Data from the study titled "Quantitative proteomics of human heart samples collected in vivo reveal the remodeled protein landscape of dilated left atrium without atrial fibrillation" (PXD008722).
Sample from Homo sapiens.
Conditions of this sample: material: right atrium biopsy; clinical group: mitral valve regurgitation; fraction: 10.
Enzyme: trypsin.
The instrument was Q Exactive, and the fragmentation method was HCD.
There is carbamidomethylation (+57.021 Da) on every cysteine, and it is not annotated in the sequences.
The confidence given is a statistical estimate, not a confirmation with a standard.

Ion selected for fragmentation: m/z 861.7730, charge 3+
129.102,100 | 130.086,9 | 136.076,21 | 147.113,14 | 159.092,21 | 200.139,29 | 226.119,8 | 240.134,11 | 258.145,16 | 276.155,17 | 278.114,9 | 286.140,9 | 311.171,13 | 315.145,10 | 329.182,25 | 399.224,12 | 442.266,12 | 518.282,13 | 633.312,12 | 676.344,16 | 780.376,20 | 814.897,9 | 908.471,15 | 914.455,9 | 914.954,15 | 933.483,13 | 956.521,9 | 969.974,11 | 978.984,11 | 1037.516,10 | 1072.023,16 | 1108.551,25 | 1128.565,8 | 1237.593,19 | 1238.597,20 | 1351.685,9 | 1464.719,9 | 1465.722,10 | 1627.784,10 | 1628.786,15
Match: AKELWQSIYNLEAEKFDLQ(+0.98)EK
Confidence: confident
Modifications: deamidation on Q19 | Elemental formula: C118H179N27O38 | Calculated monoisotopic mass: 2582.2904 Da | Precursor error: +2.6 ppm | Backbone bonds with an ion: 15 of 20 | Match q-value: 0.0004 | Source protein: Troponin T, cardiac muscle (TNNT2, P45379) | Residues: 243-263 | Species: Homo sapiens | Precursor neutral mass: 2582.297 Da | Order not fixed by the main ion series: A1-K2, W5-Q6, S7-I8, N10-L11, L18-Q19
What each peak is:
129.102,100 "y1-H2O" | 130.086,9 "y1-NH3" | 136.076,21 "immonium Y" | 147.113,14 "y1" | 159.092,21 "immonium W" | 200.139,29 "b2" | 226.119,8 "?" | 240.134,11 "?" | 258.145,16 "y2-H2O" | 276.155,17 "y2" | 278.114,9 "internal YN" | 286.140,9 "?" | 311.171,13 "b3-H2O" | 315.145,10 "internal WQ" | 329.182,25 "b3" | 399.224,12 "?" | 442.266,12 "b4" | 518.282,13 "y4" | 633.312,12 "y5" | 676.344,16 "?" | 780.376,20 "y6" | 814.897,9 "?" | 908.471,15 "y7" | 914.455,9 "y15++" | 914.954,15 "y15++ isotope" | 933.483,13 "?" | 956.521,9 "b8" | 969.974,11 "y16-NH3++" | 978.984,11 "?" | 1037.516,10 "y8" | 1072.023,16 "?" | 1108.551,25 "y9" | 1128.565,8 "?" | 1237.593,19 "y10" | 1238.597,20 "y10 isotope" | 1351.685,9 "?" | 1464.719,9 "y12" | 1465.722,10 "y12 isotope" | 1627.784,10 "y13" | 1628.786,15 "y13 isotope"